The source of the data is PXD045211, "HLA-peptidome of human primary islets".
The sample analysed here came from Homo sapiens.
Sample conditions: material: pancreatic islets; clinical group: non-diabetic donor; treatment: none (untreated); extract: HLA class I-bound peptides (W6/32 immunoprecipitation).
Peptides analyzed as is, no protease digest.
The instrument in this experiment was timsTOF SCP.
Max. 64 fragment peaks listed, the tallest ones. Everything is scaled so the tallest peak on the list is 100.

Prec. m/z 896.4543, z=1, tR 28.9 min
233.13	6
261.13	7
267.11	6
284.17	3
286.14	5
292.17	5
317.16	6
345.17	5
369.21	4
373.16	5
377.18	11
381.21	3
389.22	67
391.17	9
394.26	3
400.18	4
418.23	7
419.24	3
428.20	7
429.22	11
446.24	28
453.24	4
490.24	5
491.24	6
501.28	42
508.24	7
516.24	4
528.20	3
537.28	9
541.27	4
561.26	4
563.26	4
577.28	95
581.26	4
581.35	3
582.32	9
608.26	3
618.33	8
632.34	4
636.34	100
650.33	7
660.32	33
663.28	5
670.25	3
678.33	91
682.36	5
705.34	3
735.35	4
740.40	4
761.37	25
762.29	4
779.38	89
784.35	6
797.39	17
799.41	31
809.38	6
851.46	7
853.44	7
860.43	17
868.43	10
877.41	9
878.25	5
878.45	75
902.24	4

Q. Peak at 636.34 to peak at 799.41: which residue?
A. Gap 163.07: tyrosine (Y), residue mass 163.06.

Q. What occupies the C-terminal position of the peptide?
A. It is valine (V).

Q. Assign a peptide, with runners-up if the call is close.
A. PYKGMTTV (almost certain)

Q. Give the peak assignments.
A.
m/z 636.34: y(6)+
m/z 577.28: b(5)+
m/z 678.33: b(6)+
m/z 779.38: b(7)+
m/z 878.45: precursor-H2O+
m/z 389.22: b(3)+
m/z 660.32: b(6)-H2O+
m/z 799.41: y(7)+
m/z 446.24: b(4)+
m/z 761.37: b(7)-H2O+
m/z 429.22: b(4)-NH3+
m/z 391.17: GMTT internal
m/z 618.33: y(6)-H2O+
m/z 508.24: y(5)+
m/z 650.33: a(6)+
m/z 261.13: b(2)+
m/z 233.13: a(2)+
m/z 317.16: KGM internal
m/z 292.17: YK internal
m/z 490.24: y(5)-H2O+

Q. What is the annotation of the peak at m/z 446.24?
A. Identity of m/z 446.24: b(4)+ - the first 4 residues (PYKG), charge 1+.

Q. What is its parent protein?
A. Dihydropyrimidinase-related protein 3 (DPYSL3, Q14195), residues 79 to 86.

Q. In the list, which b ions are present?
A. b2, b3, b4, b5, b6 and b7.